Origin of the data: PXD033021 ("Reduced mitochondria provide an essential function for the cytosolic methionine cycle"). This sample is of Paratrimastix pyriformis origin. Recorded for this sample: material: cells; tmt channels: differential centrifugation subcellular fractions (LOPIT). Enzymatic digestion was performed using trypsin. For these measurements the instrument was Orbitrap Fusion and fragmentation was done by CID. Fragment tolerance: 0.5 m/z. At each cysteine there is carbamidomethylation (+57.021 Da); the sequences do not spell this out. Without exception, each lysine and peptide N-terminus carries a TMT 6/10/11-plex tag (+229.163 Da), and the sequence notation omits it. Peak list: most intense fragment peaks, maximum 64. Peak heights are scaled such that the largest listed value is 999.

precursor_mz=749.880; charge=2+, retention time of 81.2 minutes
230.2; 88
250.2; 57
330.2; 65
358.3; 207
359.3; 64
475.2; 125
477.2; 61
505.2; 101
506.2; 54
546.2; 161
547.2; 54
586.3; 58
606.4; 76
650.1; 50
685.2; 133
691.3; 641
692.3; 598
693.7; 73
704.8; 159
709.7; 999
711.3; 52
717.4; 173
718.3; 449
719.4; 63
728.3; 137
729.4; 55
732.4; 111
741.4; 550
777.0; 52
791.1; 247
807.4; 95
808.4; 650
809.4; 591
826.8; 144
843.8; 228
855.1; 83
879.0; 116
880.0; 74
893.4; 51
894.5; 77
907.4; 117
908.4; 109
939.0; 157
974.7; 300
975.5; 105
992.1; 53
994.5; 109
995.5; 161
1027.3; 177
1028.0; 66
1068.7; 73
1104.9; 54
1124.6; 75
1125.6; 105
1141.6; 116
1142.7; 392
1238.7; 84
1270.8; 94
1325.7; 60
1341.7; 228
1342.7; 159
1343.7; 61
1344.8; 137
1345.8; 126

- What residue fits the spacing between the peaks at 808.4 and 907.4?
  The two peaks differ by 99.0; this matches valine (V), residue mass 99.1.

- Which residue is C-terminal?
  Residue: arginine (R).

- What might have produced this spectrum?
  #1 QFTSDVCGLSR (99%)

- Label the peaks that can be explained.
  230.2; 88 ?
250.2; 57 ?
330.2; 65 a(1)
358.3; 207 b(1)
359.3; 64 b(1) isotope
475.2; 125 ?
477.2; 61 a(2)
505.2; 101 b(2)
506.2; 54 ?
546.2; 161 ?
547.2; 54 ?
586.3; 58 ?
606.4; 76 b(3)
650.1; 50 ?
685.2; 133 ?
691.3; 641 y(6)
692.3; 598 ?
693.7; 73 ?
704.8; 159 ?
709.7; 999 ?
711.3; 52 ?
717.4; 173 ?
718.3; 449 ?
719.4; 63 ?
728.3; 137 ?
729.4; 55 ?
732.4; 111 ?
741.4; 550 ?
777.0; 52 ?
791.1; 247 ?
807.4; 95 ?
808.4; 650 b(5)
809.4; 591 ?
826.8; 144 ?
843.8; 228 ?
855.1; 83 ?
879.0; 116 ?
880.0; 74 ?
893.4; 51 y(8)
894.5; 77 ?
907.4; 117 b(6)
908.4; 109 ?
939.0; 157 ?
974.7; 300 ?
975.5; 105 ?
992.1; 53 ?
994.5; 109 y(9)
995.5; 161 ?
1027.3; 177 ?
1028.0; 66 ?
1068.7; 73 ?
1104.9; 54 ?
1124.6; 75 b(8)
1125.6; 105 ?
1141.6; 116 y(10)
1142.7; 392 ?
1238.7; 84 ?
1270.8; 94 ?
1325.7; 60 ?
1341.7; 228 ?
1342.7; 159 ?
1343.7; 61 ?
1344.8; 137 ?
1345.8; 126 ?

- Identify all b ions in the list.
  b1, b2, b3, b5, b6 and b8.

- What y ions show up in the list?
  y6, y8, y9 and y10.

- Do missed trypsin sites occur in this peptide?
  No missed sites.